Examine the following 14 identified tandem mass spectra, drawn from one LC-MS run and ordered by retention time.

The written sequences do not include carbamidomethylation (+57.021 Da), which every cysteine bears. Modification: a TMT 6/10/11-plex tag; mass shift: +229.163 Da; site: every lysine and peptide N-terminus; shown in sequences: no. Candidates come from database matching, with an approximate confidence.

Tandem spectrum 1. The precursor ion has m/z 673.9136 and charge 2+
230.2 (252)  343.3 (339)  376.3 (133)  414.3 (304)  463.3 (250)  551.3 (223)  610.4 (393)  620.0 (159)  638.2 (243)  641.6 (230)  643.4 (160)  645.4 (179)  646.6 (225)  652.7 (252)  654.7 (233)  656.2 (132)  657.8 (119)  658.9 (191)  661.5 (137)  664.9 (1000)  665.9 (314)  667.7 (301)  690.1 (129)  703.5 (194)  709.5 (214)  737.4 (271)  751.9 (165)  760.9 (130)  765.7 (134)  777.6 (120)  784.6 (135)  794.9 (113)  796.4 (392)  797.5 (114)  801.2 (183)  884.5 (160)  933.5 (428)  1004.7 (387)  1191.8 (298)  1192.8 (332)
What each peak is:
- y1, 376.3
- y2, 463.3
- y3, 610.4
- y4, 709.5
- y5, 796.4
- y6, 933.5
- y7, 1004.7
- b1, 343.3
- b2, 414.3
- b3, 551.3
- b5, 737.4
- b6, 884.5
- parent-H2O++, 664.9
- y5 isotope, 797.5
Putative IDs: {"IAHSVFSK": 0.99}
Precursor mass error: +0.2 ppm; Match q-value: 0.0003; Taxon: Homo sapiens

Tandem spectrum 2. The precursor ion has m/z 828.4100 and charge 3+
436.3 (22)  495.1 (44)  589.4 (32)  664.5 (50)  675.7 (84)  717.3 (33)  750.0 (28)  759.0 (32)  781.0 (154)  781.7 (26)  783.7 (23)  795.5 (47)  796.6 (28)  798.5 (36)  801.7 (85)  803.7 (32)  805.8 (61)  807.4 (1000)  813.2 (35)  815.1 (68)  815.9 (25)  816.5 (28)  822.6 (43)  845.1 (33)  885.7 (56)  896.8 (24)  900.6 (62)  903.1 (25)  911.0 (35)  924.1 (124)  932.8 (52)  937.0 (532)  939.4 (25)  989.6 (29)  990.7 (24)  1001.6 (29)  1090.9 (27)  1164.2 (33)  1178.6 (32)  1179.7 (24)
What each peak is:
- y3, 664.5
- y4, 795.5
- y6, 989.6
- y8++, 589.4
- b8, 1178.6
- b13++, 845.1
- y4 isotope, 796.6
- b8 isotope, 1179.7
Putative IDs: {"GLWM[+15.9949]SCVVQSTGHMQCK": 0.90}
Precursor mass error: +3.5 ppm; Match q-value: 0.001; Taxon: Homo sapiens

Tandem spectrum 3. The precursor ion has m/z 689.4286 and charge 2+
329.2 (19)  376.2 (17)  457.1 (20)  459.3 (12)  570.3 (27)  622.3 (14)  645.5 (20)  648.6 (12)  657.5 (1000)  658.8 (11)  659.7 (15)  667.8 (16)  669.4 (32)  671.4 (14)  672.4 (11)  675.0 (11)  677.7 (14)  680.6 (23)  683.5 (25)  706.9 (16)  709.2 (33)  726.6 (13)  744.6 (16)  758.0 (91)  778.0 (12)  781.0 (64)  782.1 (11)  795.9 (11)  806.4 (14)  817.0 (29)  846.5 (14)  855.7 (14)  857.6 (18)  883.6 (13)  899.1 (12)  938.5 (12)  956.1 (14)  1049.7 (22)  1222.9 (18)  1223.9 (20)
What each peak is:
- y4, 709.2
- y7, 1049.7
- b3, 570.3
- b4, 669.4
- parent-H2O++, 680.6
Putative IDs: {"VQLVSVM[+15.9949]K": 0.90}
Precursor mass error: -2.9 ppm; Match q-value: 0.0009; Taxon: Homo sapiens

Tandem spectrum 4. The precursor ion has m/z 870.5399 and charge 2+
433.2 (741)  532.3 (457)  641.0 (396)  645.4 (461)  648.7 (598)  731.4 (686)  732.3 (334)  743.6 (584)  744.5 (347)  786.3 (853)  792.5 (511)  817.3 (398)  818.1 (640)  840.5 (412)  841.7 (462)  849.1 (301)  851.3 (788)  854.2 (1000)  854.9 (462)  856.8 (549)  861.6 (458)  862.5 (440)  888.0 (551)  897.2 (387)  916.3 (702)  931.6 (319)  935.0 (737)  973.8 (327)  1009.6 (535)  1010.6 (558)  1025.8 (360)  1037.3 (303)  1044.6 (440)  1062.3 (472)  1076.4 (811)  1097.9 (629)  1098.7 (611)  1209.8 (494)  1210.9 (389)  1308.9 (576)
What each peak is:
- y2, 433.2
- y3, 532.3
- y4, 645.4
- y7, 1009.6
- y9, 1209.8
- b5, 731.4
- parent-H2O++, 861.6
- b5 isotope, 732.3
- y9 isotope, 1210.9
Putative IDs: {"VTTTVHNIIVGK": 0.90}
Precursor mass error: -3.4 ppm; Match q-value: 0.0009; Taxon: Homo sapiens

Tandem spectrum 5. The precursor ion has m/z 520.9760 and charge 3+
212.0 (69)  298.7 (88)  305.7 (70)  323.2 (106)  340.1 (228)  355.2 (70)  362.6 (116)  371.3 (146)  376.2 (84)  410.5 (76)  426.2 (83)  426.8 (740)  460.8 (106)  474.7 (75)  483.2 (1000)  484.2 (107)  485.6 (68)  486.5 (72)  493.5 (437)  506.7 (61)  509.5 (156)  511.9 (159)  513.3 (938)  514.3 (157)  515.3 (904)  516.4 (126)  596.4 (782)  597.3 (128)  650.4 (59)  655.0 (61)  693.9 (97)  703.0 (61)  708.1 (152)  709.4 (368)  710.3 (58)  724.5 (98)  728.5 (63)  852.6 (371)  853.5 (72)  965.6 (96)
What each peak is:
- y3, 426.2
- y4, 483.2
- y5, 596.4
- y5++, 298.7
- y6, 709.4
- y6++, 355.2
- b3, 513.3
- b4++, 305.7
- b5, 724.5
- b6, 852.6
- b6++, 426.8
- b7, 965.6
- b11++, 693.9
- parent-H2O+++, 515.3
- y4 isotope, 484.2
- b3 isotope, 514.3
- y5 isotope, 597.3
- y6 isotope, 710.3
- b6 isotope, 853.5
Putative IDs: {"LGLPNQLLGNHR": 0.99}
Precursor mass error: -2.4 ppm; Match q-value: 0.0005; Taxon: Homo sapiens

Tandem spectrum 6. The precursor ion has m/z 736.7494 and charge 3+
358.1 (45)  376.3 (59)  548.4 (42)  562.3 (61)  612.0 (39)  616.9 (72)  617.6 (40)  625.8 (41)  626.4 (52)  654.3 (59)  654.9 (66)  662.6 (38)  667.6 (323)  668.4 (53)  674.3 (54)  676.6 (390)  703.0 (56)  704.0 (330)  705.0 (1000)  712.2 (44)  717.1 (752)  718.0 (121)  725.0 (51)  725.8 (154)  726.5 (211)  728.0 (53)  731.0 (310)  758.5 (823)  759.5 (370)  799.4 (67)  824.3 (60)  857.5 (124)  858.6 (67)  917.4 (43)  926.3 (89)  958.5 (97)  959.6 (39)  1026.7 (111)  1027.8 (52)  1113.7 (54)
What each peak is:
- y1, 376.3
- y2, 562.3
- y4, 758.5
- y5, 857.5
- y6, 958.5
- y14++, 926.3
- b7, 1026.7
- b8, 1113.7
- b9++, 625.8
- b10++, 676.6
- b11++, 725.8
- b9-H2O++, 616.9
- b10-H2O++, 667.6
- b11-H2O++, 717.1
- parent-H2O+++, 731.0
- y4 isotope, 759.5
- y5 isotope, 858.6
- y6 isotope, 959.6
- b7 isotope, 1027.8
Putative IDs: {"QPCVQALSHTVPVWK": 0.99}
Precursor mass error: -1.2 ppm; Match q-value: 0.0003; Taxon: Homo sapiens

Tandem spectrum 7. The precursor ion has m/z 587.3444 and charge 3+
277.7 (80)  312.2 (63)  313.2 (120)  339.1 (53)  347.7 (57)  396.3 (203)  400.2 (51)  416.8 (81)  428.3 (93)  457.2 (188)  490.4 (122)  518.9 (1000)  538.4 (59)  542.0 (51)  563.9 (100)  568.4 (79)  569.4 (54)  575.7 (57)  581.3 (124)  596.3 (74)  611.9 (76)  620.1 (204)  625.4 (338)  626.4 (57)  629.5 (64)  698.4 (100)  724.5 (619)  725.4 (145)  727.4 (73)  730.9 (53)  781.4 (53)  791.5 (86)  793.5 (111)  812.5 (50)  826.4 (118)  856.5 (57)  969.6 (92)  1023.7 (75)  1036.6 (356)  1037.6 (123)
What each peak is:
- y2, 312.2
- y4, 538.4
- y5, 698.4
- y6, 826.4
- y8, 1036.6
- y8++, 518.9
- y9++, 568.4
- b2, 457.2
- b4, 625.4
- b4++, 313.2
- b5, 724.5
- b9++, 611.9
- b12++, 793.5
- parent-H2O+++, 581.3
- b4 isotope, 626.4
- b5 isotope, 725.4
- y8 isotope, 1037.6
Putative IDs: {"VQPAVPLQCLLHR": 0.99}
Precursor mass error: -0.9 ppm; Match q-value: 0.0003; Taxon: Homo sapiens

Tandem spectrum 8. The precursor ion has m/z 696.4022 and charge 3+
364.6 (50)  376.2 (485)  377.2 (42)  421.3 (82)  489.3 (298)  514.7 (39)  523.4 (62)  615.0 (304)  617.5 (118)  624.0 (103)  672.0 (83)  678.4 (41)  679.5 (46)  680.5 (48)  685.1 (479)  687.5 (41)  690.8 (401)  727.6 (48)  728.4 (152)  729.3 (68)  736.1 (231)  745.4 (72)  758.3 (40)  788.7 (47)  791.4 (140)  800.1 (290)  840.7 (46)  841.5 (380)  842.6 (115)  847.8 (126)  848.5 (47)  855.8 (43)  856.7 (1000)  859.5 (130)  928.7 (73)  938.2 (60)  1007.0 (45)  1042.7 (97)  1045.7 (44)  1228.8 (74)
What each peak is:
- y1, 376.2
- y2, 489.3
- y3, 617.5
- y4, 745.4
- y5, 859.5
- y6, 1045.7
- y6++, 523.4
- y8++, 624.0
- y9++, 680.5
- b5, 728.4
- b6, 841.5
- b8, 1042.7
- b9, 1228.8
- b9++, 615.0
- b10++, 672.0
- b11++, 736.1
- b12++, 800.1
- b13++, 856.7
- b6++ or y5-H2O++, 421.3
- y1 isotope, 377.2
- b5 isotope, 729.3
- b6 isotope, 842.6
Putative IDs: {"TANLVISNWNQQIK": 0.99}
Precursor mass error: -4.5 ppm; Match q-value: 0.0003; Taxon: Homo sapiens

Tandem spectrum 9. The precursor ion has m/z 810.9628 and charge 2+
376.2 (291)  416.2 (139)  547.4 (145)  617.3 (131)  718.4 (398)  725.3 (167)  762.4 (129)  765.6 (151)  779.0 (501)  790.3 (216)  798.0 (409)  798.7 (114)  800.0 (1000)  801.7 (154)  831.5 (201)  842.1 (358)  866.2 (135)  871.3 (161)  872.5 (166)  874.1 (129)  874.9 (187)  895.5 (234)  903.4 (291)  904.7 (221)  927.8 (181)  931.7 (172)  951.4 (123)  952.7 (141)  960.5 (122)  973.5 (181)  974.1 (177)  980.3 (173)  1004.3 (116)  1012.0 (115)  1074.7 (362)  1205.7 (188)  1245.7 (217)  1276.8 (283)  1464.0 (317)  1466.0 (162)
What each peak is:
- y1, 376.2
- y3, 617.3
- y4, 718.4
- y5, 831.5
- y7, 1074.7
- y8, 1205.7
- y9, 1276.8
- b2, 416.2
- b3, 547.4
- b5, 790.3
- b6, 903.4
- b9, 1245.7
Putative IDs: {"DAMGWLTLQK": 0.99}
Precursor mass error: -0.0 ppm; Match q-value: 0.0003; Taxon: Homo sapiens

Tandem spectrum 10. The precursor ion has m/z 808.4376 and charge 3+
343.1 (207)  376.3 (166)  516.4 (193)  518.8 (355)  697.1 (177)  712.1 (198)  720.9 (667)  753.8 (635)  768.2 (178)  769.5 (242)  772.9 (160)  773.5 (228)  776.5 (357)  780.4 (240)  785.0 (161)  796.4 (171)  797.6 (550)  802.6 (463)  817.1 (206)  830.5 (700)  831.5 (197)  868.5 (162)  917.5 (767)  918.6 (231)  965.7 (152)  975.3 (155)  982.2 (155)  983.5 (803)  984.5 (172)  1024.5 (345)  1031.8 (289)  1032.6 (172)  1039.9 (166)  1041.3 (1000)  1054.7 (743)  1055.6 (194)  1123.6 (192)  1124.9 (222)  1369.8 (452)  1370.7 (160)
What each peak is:
- y6, 773.5
- y7, 830.5
- y8, 917.5
- y9, 1054.7
- y12++, 720.9
- y19++, 1041.3
- b6, 769.5
- b7, 868.5
- b8, 983.5
- b11, 1369.8
- b12++, 753.8
- b13++, 797.6
- y12-H2O++, 712.1
- b14-H2O++, 817.1
- parent-H2O+++, 802.6
- y7 isotope, 831.5
- y8 isotope, 918.6
- b8 isotope, 984.5
- y9 isotope, 1055.6
- b11 isotope, 1370.7
Putative IDs: {"IPNSGAVDWTVHSGPQLLFR": 0.90}
Precursor mass error: -2.1 ppm; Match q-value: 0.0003; Taxon: Homo sapiens

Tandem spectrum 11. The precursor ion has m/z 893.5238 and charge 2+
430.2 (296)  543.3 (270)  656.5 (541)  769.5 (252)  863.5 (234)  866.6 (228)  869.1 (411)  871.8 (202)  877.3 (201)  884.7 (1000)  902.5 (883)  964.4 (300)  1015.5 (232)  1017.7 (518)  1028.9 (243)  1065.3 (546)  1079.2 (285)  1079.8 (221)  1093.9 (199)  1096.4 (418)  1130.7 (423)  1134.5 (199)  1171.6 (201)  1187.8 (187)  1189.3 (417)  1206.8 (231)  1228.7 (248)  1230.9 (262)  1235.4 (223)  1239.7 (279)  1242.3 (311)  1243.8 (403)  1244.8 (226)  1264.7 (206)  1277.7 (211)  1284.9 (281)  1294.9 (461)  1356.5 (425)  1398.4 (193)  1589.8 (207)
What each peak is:
- y7, 902.5
- y8, 1017.7
- y9, 1130.7
- y10, 1243.8
- y11, 1356.5
- b2, 430.2
- b3, 543.3
- b4, 656.5
- b5, 769.5
- b6-H2O, 866.6
- y10 isotope, 1244.8
Putative IDs: {"SLILLDLSYNHLR": 0.90}
Precursor mass error: -1.2 ppm; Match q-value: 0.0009; Taxon: Homo sapiens

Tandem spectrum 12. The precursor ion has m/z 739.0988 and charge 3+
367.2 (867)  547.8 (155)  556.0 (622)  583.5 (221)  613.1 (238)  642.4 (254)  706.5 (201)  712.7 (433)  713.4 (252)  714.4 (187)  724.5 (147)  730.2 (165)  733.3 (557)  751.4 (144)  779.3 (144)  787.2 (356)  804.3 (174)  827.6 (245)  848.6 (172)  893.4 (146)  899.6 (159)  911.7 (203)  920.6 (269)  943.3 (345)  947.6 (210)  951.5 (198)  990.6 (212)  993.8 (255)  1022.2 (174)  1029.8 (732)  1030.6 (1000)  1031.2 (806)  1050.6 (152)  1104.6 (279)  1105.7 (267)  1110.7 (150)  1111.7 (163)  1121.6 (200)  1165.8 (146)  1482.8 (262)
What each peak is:
- y2++, 367.2
- y4, 947.6
- y5, 1110.7
- y5++, 556.0
- y6++, 613.1
- y8++, 730.2
- y9++, 787.2
- y13++, 943.3
- b12, 1482.8
- b13++, 920.6
- b13-H2O++, 911.7
Putative IDs: {"TAAVANSM[+15.9949]NYLTKK": 0.90}
Precursor mass error: +4.3 ppm; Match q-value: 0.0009; Taxon: Homo sapiens

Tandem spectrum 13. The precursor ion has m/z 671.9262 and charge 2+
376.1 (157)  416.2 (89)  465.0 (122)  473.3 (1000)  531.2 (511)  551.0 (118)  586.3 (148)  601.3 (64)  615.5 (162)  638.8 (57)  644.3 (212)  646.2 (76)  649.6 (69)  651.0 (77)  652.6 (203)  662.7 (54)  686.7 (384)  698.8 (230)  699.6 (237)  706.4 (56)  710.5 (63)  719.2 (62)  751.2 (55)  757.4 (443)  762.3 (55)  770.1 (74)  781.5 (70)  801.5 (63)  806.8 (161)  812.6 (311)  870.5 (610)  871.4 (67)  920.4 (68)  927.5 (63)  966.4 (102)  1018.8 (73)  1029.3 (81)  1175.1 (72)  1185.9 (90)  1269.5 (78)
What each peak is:
- y1, 376.1
- y2, 473.3
- y3, 586.3
- y4, 699.6
- y5, 812.6
- y6, 927.5
- b1, 416.2
- b2, 531.2
- b3, 644.3
- b4, 757.4
- b5, 870.5
- b5 isotope, 871.4
Putative IDs: {"WDLLIPK": 0.99}
Precursor mass error: -3.5 ppm; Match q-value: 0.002; Taxon: Homo sapiens

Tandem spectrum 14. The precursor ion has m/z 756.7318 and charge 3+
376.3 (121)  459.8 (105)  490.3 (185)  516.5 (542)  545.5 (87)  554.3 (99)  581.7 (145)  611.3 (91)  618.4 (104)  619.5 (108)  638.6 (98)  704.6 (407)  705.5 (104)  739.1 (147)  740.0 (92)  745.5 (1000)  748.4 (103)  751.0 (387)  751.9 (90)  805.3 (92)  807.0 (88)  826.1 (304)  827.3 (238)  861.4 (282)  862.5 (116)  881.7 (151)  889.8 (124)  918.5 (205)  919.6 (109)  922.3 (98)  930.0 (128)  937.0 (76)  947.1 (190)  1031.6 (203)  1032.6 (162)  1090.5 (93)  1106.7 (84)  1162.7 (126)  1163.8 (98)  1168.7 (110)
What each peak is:
- y1, 376.3
- y2, 490.3
- y3, 618.4
- y5, 861.4
- y7, 1106.7
- y8++, 619.5
- b5, 805.3
- b6, 918.5
- b7, 1031.6
- b7++, 516.5
- b8, 1162.7
- b8++, 581.7
- b10++, 704.6
- b12++, 826.1
- b13++, 889.8
- b14++ or y14-H2O++, 947.1
- parent-H2O+++, 751.0
- y5 isotope, 862.5
- b6 isotope, 919.6
- b7 isotope, 1032.6
- b8 isotope, 1163.8
Putative IDs: {"QSVFNIIMNMNEQNK": 0.99}
Precursor mass error: -3.2 ppm; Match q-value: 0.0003; Taxon: Homo sapiens

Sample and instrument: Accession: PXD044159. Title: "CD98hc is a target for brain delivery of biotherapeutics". The biological material was derived from Homo sapiens. Proteins were subjected to digestion with trypsin. Spectra were acquired by CID fragmentation; the instrument was Orbitrap Fusion. Fragment tolerance: 0.5 m/z.